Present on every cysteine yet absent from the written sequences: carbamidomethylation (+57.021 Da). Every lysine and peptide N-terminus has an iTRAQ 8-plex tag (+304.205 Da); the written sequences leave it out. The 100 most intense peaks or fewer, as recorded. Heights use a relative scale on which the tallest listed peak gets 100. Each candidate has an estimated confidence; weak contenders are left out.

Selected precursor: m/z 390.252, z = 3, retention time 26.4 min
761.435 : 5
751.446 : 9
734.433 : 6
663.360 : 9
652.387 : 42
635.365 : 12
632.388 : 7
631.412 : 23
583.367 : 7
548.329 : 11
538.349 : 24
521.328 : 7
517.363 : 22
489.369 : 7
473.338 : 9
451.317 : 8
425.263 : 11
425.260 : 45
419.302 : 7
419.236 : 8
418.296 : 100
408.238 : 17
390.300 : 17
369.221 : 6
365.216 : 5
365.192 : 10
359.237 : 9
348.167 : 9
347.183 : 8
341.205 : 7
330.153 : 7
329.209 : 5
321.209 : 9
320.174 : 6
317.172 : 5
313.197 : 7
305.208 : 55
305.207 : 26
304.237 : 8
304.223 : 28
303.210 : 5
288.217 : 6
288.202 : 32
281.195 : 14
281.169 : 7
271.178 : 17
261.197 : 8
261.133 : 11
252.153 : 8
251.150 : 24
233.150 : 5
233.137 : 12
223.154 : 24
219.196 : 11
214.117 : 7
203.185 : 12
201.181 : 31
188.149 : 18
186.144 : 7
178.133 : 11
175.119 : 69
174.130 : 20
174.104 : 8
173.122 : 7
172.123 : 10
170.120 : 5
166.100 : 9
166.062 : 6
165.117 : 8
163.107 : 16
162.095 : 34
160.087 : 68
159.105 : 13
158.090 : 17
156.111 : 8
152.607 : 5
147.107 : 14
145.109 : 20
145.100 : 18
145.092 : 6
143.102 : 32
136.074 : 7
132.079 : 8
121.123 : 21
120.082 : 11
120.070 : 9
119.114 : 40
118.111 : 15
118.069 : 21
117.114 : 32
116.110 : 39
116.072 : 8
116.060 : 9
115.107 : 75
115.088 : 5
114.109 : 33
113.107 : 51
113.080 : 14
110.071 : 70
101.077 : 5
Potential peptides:
  LVNLHLR (high, 99%)
Mods: only the fixed ones | Molecular formula: C46[13C]7H93N16[15N]O12 | Share of listed intensity explained: 46% | Bonds covered: 6 of 6 | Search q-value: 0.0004 | Precursor neutral mass: 1167.734 Da | Residues the ladder does not order: none
Annotation: 175.119 y1, 288.202 y2, 425.263 y3, 538.349 y4, 652.387 y5, 751.446 y6, 418.296 b1, 517.363 b2, 631.412 b3, 158.090 y1-NH3, 271.178 y2-NH3, 408.238 y3-NH3, 635.365 y5-NH3, 734.433 y6-NH3, 489.369 a2, 365.192 internal NLH, 110.071 imm. H, 113.107 reporter ion, 114.109 reporter ion, 115.107 reporter ion, 116.110 reporter ion, 117.114 reporter ion, 118.111 reporter ion, 119.114 reporter ion, 121.123 reporter ion, 419.302 b1 isotope

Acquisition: The biological source of the sample is Mus musculus. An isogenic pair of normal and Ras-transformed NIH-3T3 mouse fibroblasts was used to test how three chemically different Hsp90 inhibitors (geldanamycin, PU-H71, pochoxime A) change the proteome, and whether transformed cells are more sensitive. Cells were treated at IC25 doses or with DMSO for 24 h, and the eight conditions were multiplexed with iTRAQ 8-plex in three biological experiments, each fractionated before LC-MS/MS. The digest was prepared with trypsin. The spectra were recorded on TripleTOF 5600.